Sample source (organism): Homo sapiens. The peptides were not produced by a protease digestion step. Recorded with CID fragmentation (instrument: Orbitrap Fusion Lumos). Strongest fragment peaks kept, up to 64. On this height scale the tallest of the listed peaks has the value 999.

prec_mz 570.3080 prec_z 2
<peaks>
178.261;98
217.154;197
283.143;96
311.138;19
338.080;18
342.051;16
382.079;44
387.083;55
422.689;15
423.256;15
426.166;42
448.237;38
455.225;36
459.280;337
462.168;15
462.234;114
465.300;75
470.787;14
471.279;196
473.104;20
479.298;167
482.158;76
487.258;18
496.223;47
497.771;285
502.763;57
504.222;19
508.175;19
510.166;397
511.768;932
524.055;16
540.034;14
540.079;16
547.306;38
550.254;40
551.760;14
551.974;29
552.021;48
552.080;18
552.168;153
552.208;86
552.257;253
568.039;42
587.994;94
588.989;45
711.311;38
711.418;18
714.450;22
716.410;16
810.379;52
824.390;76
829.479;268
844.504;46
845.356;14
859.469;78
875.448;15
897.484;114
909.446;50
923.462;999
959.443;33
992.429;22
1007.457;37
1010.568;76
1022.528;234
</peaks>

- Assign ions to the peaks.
  217.154 = y2; 283.143 = a2; 311.138 = b2; 426.166 = b3; 462.234 = b7++; 502.763 = b8-H2O++; 511.768 = b8++; 711.311 = b5; 714.450 = y6; 824.390 = b6; 829.479 = y7; 923.462 = b7; 1022.528 = b8

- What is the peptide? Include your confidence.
  FYDERIVVV (secure)

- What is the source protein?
  Disco-interacting protein 2 homolog B (DIP2B, Q9P265), residues 854 to 862.